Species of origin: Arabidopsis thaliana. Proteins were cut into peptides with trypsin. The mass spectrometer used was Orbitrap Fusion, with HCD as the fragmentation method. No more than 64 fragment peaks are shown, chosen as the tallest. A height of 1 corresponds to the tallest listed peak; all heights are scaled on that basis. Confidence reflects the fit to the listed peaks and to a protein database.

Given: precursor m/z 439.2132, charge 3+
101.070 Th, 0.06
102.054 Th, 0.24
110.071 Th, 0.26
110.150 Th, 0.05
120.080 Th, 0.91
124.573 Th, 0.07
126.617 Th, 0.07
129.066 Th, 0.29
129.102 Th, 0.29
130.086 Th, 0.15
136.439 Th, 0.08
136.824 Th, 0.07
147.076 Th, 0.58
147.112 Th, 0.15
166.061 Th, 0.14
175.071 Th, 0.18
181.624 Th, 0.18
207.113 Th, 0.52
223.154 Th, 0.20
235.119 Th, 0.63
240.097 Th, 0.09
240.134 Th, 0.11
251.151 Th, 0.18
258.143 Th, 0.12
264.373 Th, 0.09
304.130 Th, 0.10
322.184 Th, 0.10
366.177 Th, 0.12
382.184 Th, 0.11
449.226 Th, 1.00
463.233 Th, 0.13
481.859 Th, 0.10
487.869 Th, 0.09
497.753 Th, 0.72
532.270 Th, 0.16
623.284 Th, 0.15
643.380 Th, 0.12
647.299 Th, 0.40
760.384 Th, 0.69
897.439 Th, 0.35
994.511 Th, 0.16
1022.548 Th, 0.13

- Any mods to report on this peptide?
  Modifications to report: none.

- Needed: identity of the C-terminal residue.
  Lysine [K].

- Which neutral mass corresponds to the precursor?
  1314.618 Da [(m/z − 1.00728) × 3].

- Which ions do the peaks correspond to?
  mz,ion
101.070,immonium Q
102.054,immonium E
110.071,immonium H
120.080,immonium F
129.102,y1-18
130.086,y1-17
147.076,a2
147.112,y1
175.071,b2
223.154,int. HI-28
235.119,int. PH
251.151,int. HI
258.143,y2-17
304.130,b3-18
366.177,int. HID
382.184,int. FPH
449.226,y7(2+)
463.233,int. PHID
497.753,y8(2+)
532.270,y4
647.299,y5
760.384,y6
897.439,y7
994.511,y8

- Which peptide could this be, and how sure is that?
  SSFPHIDEQQK, 99%